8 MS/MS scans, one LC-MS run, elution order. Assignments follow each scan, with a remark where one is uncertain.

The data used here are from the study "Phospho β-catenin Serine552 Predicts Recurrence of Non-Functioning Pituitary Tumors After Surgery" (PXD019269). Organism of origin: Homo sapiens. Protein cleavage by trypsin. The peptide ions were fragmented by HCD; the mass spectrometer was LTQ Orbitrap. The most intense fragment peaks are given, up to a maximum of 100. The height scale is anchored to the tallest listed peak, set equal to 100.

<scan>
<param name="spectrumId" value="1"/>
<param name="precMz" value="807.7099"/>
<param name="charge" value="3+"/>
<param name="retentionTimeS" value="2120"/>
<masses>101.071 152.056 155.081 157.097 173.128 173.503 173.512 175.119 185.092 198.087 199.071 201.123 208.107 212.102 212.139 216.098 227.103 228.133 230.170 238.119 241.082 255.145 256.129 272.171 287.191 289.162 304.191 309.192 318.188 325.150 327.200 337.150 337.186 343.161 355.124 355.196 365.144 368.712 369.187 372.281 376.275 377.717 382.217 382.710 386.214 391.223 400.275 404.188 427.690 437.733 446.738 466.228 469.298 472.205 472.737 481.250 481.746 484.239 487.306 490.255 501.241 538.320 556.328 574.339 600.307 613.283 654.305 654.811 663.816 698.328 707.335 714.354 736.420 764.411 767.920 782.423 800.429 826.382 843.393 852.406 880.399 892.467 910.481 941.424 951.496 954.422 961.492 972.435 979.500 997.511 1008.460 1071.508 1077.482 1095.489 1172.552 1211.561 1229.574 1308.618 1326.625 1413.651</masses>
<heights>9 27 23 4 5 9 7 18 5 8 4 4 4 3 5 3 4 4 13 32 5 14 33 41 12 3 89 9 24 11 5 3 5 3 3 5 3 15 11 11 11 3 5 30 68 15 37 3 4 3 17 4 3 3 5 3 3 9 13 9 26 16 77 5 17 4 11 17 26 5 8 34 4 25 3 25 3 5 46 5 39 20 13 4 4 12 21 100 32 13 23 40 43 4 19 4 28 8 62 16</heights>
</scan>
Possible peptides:
#1 (+229.16)-GLSS(+79.97)PEQSPGTVEENVDNPR	98%
Molecular formula: C94[13C]4H159N27[15N]O41P
Peak assignments: 175.119 y1, 272.171 y2, 386.214 y3, 501.241 y4, 600.307 y5, 714.354 y6, 843.393 y7, 972.435 y8, 1071.508 y9, 1172.552 y10, 1229.574 y11, 1326.625 y12, 663.816 y12²⁺, 1413.651 y13, 707.335 y13²⁺, 287.191 b1, 400.275 b2, 487.306 b3, 654.305 b4, 880.399 b6, 1008.460 b7, 1095.489 b8, 255.145 y2-NH3, 369.187 y3-NH3, 954.422 y8-H2O, 1211.561 y11-H2O, 1308.618 y12-H2O, 654.811 y12-H2O²⁺, 698.328 y13-H2O²⁺, 469.298 b3-H2O, 556.328 b4-H3PO4, 782.423 b6-H3PO4, 910.481 b7-H3PO4, 997.511 b8-H3PO4, 1077.482 b8-H2O, 372.281 a2, 852.406 a6, 155.081 PG internal, 157.097 SP-CO internal, 173.128 LS-CO internal, 185.092 SP internal, 198.087 QS-H2O internal, 201.123 LS internal, 212.102 NP internal, 216.098 QS internal, 227.103 PE internal, 238.119 PGT-H2O internal, 256.129 PGT internal, 325.150 ENV-H2O internal, 343.161 ENV internal, 355.196 PGTV internal, 472.205 VEEN internal, 484.239 PGTVE internal, 613.283 PGTVEE internal, 101.071 immonium Q, 230.170 intact tag

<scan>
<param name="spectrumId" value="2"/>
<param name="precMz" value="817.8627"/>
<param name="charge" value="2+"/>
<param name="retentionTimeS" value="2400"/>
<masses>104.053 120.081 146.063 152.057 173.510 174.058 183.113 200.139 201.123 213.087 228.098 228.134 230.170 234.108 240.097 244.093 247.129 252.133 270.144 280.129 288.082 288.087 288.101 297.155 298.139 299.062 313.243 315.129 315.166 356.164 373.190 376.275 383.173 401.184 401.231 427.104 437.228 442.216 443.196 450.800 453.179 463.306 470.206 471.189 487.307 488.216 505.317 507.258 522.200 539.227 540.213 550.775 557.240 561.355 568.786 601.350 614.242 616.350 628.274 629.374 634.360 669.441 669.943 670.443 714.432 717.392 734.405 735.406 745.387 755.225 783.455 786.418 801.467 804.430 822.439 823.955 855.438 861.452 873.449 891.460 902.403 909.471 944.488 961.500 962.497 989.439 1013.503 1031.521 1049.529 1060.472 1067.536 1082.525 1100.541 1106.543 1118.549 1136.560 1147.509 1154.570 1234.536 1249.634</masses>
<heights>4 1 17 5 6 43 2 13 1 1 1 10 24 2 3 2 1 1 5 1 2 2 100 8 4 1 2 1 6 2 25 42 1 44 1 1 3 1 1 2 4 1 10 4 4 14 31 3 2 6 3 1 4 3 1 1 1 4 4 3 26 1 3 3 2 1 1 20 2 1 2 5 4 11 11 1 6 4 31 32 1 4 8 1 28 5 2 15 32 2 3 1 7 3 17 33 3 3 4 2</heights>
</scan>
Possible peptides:
#1 (+42.01)-MNLSSAS(+79.97)STEEK(+229.16)	65%
#2 (+42.01)-MNLSSASS(+79.97)TEEK(+229.16)	35%
The peaks do not settle the modification site.
Peak assignments under the best match: 376.275 y1, 505.317 y2, 634.360 y3, 735.406 y4, 822.439 y5, 989.439 y6, 1060.472 y7, 1147.509 y8, 1234.536 y9, 174.058 b1, 288.101 b2, 401.184 b3, 488.216 b4, 487.307 y2-H2O, 616.350 y3-H2O, 717.392 y4-H2O, 804.430 y5-H2O, 891.460 y6-H3PO4, 962.497 y7-H3PO4, 1049.529 y8-H3PO4, 1136.560 y9-H3PO4, 568.786 y9-H3PO4²⁺, 1249.634 y10-H3PO4, 383.173 b3-H2O, 470.206 b4-H2O, 471.189 b4-NH3, 557.240 b5-H2O, 628.274 b6-H2O, 146.063 a1, 373.190 a3, 183.113 LS-H2O internal, 200.139 NL-CO internal, 201.123 LS internal, 228.134 NL internal, 297.155 NLS-H2O internal, 315.166 NLS internal, 104.053 immonium M, 230.170 intact tag

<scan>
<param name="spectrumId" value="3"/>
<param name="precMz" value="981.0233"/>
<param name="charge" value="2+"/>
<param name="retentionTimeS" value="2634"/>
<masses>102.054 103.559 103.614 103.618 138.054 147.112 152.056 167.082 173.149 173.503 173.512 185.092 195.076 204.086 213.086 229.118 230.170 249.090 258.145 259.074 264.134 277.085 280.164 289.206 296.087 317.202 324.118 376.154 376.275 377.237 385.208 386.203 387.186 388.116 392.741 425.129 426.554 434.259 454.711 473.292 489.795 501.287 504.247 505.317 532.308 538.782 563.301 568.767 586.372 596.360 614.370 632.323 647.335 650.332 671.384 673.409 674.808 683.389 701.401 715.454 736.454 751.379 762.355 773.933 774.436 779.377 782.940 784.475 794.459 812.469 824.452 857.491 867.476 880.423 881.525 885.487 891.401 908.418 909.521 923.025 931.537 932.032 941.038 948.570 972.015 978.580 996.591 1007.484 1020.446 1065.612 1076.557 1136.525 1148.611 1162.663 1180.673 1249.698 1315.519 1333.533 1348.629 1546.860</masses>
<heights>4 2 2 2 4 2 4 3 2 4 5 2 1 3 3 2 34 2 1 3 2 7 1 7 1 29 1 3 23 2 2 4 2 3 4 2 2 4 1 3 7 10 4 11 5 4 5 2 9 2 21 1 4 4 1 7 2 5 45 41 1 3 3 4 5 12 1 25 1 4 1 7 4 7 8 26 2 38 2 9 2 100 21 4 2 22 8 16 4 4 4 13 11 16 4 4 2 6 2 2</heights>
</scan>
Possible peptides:
#1 (+229.16)-SPSLSPSPPS(+79.97)PLEK(+229.16)	99%
Molecular formula: C79[13C]8H144N17[15N]2O29P
Peak assignments: 376.275 y1, 505.317 y2, 715.454 y4, 1076.557 y7, 538.782 y7²⁺, 317.202 b1, 501.287 b3, 614.370 b4, 701.401 b5, 885.487 b7, 784.475 y5-H3PO4, 881.525 y6-H3PO4, 978.580 y7-H3PO4, 489.795 y7-H3PO4²⁺, 1065.612 y8-H3PO4, 1162.663 y9-H3PO4, 1249.698 y10-H3PO4, 1546.860 y13-H3PO4, 773.933 y13-H3PO4²⁺, 596.360 b4-H2O, 683.389 b5-H2O, 867.476 b7-H2O, 1148.611 b10-H3PO4, 289.206 a1, 473.292 a3, 586.372 a4, 673.409 a5, 857.491 a7, 932.032 precursor-H3PO4²⁺, 972.015 precursor-H2O²⁺, 167.082 PS-H2O internal, 185.092 PS internal, 385.208 PSLS internal, 102.054 immonium E, 230.170 intact tag, 774.436 y13-H3PO4²⁺ M+1

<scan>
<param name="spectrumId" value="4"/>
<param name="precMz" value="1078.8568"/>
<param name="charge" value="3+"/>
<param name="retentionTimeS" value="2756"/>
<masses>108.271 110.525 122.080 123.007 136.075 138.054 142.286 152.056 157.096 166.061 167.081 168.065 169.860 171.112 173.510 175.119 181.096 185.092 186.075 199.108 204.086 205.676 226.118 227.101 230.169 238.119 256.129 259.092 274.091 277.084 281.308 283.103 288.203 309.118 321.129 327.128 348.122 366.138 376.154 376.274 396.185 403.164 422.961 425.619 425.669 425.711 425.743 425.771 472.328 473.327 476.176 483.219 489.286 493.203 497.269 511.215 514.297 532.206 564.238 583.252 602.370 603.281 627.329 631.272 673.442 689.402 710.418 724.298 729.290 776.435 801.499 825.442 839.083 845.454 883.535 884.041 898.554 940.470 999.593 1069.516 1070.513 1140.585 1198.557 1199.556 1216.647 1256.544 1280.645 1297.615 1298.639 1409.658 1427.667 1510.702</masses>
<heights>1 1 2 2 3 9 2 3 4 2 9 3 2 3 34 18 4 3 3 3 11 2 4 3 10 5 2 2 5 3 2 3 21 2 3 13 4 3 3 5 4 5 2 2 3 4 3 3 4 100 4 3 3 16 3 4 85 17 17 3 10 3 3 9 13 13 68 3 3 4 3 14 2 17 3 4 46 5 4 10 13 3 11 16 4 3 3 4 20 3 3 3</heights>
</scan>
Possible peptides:
#1 (+229.16)-TASISSS(+79.97)PSEGTPTVGSYGC(+57.02)TPQSLPK(+229.16)	85%
#2 none of these	15%
Molecular formula: C129[13C]8H223N32[15N]2O51PS
Peak assignments: 376.274 y1, 473.327 y2, 673.442 y4, 801.499 y5, 898.554 y6, 999.593 y7, 1216.647 y9, 489.286 b3, 602.370 b4, 689.402 b5, 776.435 b6, 845.454 b7-H3PO4, 238.119 GTP-H2O internal, 256.129 GTP internal, 136.075 immonium Y, 230.169 intact tag

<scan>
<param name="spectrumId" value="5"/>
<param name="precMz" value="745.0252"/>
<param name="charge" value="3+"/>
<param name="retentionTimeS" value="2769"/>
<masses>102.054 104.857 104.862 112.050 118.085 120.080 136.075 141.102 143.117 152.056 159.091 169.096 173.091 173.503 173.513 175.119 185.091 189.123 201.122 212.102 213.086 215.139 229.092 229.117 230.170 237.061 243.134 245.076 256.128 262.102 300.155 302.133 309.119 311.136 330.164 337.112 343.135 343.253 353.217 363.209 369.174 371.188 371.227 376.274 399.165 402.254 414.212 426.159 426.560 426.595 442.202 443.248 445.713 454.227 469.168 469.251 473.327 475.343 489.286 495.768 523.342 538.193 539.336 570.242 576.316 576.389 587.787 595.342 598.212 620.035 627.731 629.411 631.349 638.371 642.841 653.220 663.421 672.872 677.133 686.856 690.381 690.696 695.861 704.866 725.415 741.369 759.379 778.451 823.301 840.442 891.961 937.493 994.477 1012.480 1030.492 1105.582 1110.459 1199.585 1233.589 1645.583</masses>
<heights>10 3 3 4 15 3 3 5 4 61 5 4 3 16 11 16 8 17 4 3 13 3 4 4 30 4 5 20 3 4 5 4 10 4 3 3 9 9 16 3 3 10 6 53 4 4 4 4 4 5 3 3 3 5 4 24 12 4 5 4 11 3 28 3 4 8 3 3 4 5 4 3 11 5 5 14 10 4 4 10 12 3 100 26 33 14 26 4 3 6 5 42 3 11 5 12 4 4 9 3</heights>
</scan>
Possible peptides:
#1 (+229.16)-ATSSS(+79.97)NPSSPAPDWYK(+229.16)	80%
#2 (+229.16)-ATSSSNPSS(+79.97)PAPDWYK(+229.16)	10%
The peaks do not settle the modification site.
Peak assignments under the best match: 376.274 y1, 539.336 y2, 725.415 y3, 363.209 y3²⁺, 840.442 y4, 937.493 y5, 469.251 y5²⁺, 1105.582 y7, 402.254 b2, 489.286 b3, 576.316 b4, 495.768 y6-H2O²⁺, 759.379 b6-H3PO4, 1030.492 b9-H3PO4, 1110.459 b9-H2O, 256.128 SPA internal, 369.174 PSSP internal, 399.165 PDW internal, 136.075 immonium Y, 159.091 immonium W, 230.170 intact tag

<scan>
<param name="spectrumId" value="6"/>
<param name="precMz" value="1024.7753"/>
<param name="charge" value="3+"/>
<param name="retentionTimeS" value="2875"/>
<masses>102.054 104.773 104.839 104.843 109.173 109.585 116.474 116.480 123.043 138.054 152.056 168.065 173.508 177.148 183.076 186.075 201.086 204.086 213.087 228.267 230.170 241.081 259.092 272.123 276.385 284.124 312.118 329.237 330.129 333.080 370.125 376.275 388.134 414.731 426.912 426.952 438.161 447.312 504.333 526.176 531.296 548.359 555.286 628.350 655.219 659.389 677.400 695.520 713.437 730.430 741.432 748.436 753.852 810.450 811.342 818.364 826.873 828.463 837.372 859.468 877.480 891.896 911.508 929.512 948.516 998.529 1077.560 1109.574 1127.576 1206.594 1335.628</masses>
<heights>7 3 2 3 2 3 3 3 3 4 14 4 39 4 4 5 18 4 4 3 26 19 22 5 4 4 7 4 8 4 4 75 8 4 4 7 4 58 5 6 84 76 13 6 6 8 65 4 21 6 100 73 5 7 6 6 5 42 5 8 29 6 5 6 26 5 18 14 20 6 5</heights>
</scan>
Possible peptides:
#1 (+229.16)-VSDPISTS(+79.97)ESS(+79.97)EEEEEAEAETAK(+229.16)	50%
#2 (+229.16)-VSDPISTS(+79.97)ES(+79.97)SEEEEEAEAETAK(+229.16)	40%
#3 (+229.16)-VSDPISTSES(+79.97)S(+79.97)EEEEEAEAETAK(+229.16)	10%
The peaks do not settle the modification site.
Peak assignments under the best match: 376.275 y1, 447.312 y2, 548.359 y3, 677.400 y4, 748.436 y5, 877.480 y6, 948.516 y7, 1077.560 y8, 1206.594 y9, 329.237 b1, 531.296 b3, 628.350 b4, 741.432 b5, 828.463 b6, 929.512 b7, 659.389 y4-H2O, 730.430 y5-H2O, 859.468 y6-H2O, 810.450 b6-H2O, 911.508 b7-H2O, 998.529 b8-H3PO4, 1127.576 b9-H3PO4, 713.437 a5, 183.076 EA-H2O internal, 201.086 EA internal, 213.087 DP internal, 241.081 EE-H2O internal, 259.092 EE internal, 272.123 AEA internal, 312.118 EEA-H2O internal, 330.129 EEA internal, 370.125 EEE-H2O internal, 388.134 EEE internal, 102.054 immonium E, 230.170 intact tag

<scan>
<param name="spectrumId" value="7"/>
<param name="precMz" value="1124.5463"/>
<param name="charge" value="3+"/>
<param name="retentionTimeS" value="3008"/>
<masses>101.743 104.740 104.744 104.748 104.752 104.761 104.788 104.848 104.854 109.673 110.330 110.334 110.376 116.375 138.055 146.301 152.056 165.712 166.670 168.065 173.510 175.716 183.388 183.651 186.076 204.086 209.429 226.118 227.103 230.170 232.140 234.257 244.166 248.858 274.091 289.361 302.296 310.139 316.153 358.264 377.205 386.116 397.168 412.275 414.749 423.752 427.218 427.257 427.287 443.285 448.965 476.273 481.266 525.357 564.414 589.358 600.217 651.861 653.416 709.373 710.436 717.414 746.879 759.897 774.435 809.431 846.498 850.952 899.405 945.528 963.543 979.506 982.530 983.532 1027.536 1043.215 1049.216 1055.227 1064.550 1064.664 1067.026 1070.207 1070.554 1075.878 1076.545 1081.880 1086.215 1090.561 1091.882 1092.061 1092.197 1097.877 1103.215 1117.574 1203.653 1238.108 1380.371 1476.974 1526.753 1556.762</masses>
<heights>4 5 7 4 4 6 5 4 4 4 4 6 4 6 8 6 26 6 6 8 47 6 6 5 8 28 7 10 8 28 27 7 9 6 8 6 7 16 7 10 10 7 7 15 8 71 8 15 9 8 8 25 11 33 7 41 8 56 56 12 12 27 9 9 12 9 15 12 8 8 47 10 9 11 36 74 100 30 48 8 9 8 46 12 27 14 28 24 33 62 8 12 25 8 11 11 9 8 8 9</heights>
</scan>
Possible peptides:
#1 (+229.16)-M(+15.99)VIQGPSS(+79.97)PQGEAM(+15.99)VTDVLEDQK(+229.16)EGR	70%
#2 (+229.16)-M(+15.99)VIQGPS(+79.97)SPQGEAM(+15.99)VTDVLEDQK(+229.16)EGR	30%
The peaks do not settle the modification site.
Peak assignments under the best match: 232.140 y2, 846.498 y5, 423.752 y5²⁺, 481.266 y6²⁺, 1090.561 y7, 1203.653 y8, 651.861 y9²⁺, 709.373 y10²⁺, 759.897 y11²⁺, 809.431 y12²⁺, 377.205 b1, 476.273 b2, 589.358 b3, 717.414 b4, 774.435 b5, 414.749 y5-H2O²⁺, 1067.026 y17-NH3²⁺, 412.275 b2-CH4SO, 525.357 b3-CH4SO, 653.416 b4-CH4SO, 710.436 b5-CH4SO, 1027.536 b8-H3PO4, 1091.882 precursor-H3PO4³⁺, 1103.215 precursor-CH4SO³⁺, 230.170 intact tag

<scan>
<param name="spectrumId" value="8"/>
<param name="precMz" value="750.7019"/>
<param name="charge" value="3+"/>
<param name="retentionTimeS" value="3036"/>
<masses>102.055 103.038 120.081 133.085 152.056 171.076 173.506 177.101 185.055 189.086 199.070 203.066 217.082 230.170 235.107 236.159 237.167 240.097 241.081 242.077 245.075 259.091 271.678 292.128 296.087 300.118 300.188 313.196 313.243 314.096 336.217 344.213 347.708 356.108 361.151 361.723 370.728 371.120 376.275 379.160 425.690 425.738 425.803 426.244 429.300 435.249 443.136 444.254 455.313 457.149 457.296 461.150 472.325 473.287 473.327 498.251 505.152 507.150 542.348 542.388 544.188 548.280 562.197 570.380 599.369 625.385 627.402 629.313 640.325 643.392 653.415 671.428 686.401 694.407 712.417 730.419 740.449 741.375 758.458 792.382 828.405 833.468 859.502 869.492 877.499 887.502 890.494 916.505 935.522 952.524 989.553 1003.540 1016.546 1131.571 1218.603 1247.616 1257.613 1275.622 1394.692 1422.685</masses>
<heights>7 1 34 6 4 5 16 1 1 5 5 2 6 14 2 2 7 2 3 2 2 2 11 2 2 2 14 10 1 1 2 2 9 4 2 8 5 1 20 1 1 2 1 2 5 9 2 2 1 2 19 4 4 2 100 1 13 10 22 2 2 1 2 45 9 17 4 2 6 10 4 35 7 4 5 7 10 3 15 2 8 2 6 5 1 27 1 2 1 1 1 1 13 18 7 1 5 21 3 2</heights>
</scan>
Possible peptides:
#1 (+229.16)-GGLLTSEEDSGFSTS(+79.97)PK(+229.16)	99%
Molecular formula: C88[13C]8H155N20[15N]2O37P
Peak assignments: 376.275 y1, 473.327 y2, 237.167 y2²⁺, 640.325 y3, 741.375 y4, 828.405 y5, 344.213 b2, 457.296 b3, 570.380 b4, 671.428 b5, 758.458 b6, 887.502 b7, 1016.546 b8, 1131.571 b9, 1218.603 b10, 1275.622 b11, 1422.685 b12, 542.348 y3-H3PO4, 271.678 y3-H3PO4²⁺, 643.392 y4-H3PO4, 877.499 y6-H3PO4, 653.415 b5-H2O, 740.449 b6-H2O, 869.492 b7-H2O, 1257.613 b11-H2O, 429.300 a3, 542.388 a4, 859.502 a7, 1394.692 a12, 171.076 TS-H2O internal, 185.055 DS-H2O internal, 189.086 TS internal, 199.070 SE-H2O internal, 203.066 DS internal, 217.082 SE internal, 235.107 FS internal, 241.081 EE-H2O internal, 245.075 ED internal, 259.091 EE internal, 292.128 SGF internal, 379.160 SGFS internal, 461.150 SEED internal, 102.055 immonium E, 120.081 immonium F, 230.170 intact tag